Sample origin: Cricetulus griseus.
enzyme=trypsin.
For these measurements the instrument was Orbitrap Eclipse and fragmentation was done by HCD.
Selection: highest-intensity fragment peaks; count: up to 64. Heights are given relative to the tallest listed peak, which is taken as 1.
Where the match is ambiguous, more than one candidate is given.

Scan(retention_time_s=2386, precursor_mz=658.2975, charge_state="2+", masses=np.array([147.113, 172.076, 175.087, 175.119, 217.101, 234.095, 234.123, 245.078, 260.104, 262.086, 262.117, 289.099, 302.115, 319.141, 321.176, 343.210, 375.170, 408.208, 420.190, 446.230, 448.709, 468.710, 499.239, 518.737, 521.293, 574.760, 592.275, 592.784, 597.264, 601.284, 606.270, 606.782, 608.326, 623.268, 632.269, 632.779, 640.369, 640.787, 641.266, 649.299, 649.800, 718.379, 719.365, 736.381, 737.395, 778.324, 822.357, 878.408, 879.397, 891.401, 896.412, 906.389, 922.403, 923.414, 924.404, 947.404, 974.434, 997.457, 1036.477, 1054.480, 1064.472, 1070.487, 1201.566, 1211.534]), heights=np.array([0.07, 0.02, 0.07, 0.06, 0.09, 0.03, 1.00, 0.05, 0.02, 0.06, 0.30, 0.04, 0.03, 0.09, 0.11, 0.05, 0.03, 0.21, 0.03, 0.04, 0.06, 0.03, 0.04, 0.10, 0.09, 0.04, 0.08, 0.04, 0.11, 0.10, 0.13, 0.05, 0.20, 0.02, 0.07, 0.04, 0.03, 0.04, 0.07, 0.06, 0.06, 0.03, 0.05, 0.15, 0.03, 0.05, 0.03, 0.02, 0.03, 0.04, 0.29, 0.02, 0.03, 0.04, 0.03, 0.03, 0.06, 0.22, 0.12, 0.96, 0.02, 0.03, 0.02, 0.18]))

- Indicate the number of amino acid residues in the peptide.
  The peptide is 12 residues long.

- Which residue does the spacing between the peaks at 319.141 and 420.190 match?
  Spacing 101.049 -> threonine (T), residue mass 101.048.

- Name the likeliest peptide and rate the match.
  NFGTC[Carbamidomethyl]QSLSSSK
Estimated probability: 0.99

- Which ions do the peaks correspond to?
  147.113 y1 | 321.176 y3 | 408.208 y4 | 521.293 y5 | 608.326 y6 | 736.381 y7 | 896.412 y8 | 448.709 y8^2 | 997.457 y9 | 499.239 y9^2 | 1054.480 y10 | 1201.566 y11 | 601.284 y11^2 | 262.117 b2 | 319.141 b3 | 420.190 b4 | 718.379 y7-H2O | 719.365 y7-NH3 | 878.408 y8-H2O | 879.397 y8-NH3 | 1036.477 y10-H2O | 518.737 y10-H2O^2 | 592.275 y11-H2O^2 | 302.115 b3-NH3 | 234.123 a2 | 649.299 p-H2O^2 | 649.800 p-NH3^2 | 262.086 int TC[Carbamidomethyl]

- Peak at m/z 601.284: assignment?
  The signal at m/z 601.284 is annotated y11^2: the last 11 residues (FGTCQSLSSSK), charge 2+.

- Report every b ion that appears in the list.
  b2, b3 and b4.